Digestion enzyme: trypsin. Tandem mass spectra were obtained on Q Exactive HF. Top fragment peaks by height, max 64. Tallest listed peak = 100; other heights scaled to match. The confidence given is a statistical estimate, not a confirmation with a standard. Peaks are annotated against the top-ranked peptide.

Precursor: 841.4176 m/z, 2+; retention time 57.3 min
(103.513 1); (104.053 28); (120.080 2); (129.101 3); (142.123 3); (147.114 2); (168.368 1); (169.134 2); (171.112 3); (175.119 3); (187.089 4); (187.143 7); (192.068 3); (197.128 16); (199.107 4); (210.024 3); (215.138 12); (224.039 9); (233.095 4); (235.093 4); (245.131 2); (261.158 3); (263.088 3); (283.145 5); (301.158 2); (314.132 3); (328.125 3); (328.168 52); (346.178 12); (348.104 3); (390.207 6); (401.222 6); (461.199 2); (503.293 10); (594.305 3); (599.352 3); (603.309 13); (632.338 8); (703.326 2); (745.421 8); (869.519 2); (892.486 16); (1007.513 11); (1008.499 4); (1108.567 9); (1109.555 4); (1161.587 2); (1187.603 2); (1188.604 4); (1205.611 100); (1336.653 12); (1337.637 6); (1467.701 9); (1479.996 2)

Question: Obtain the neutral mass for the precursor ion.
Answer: The value is 1680.821 Da, the product of (m/z − 1.00728) and 2.

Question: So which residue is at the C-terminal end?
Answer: That is arginine (R).

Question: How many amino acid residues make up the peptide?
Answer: It contains 15 residues.

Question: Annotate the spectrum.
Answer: 175.119 [y1], 390.207 [y4], 503.293 [y5], 632.338 [y6], 745.421 [y7], 892.486 [y8], 1007.513 [y9], 1108.567 [y10], 1205.611 [y11], 603.309 [y11(2+)], 1336.653 [y12], 1467.701 [y13], 215.138 [b2], 346.178 [b3], 1187.603 [y11-H2O], 594.305 [y11-H2O(2+)], 197.128 [b2-H2O], 328.168 [b3-H2O], 187.143 [a2], 171.112 [internal-LG], 199.107 [internal-PT], 233.095 [internal-TM], 235.093 [internal-MM-CO], 261.158 [internal-FL], 263.088 [internal-MM], 314.132 [internal-PTD], 461.199 [internal-PTDF], 703.326 [internal-PTDFLE], 104.053 [immonium M], 120.080 [immonium F]

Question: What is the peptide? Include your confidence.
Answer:
  LTMMPTDFLELGASR: very strong, 99%

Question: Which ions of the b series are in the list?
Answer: b2 and b3.

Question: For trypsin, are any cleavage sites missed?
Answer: Count: 0.

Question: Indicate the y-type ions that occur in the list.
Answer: y1, y4, y5, y6, y7, y8, y9, y10, y11, y12 and y13.

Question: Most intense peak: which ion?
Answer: Peak at m/z 1205.611, assigned y11: the last 11 residues (PTDFLELGASR), charge 1+.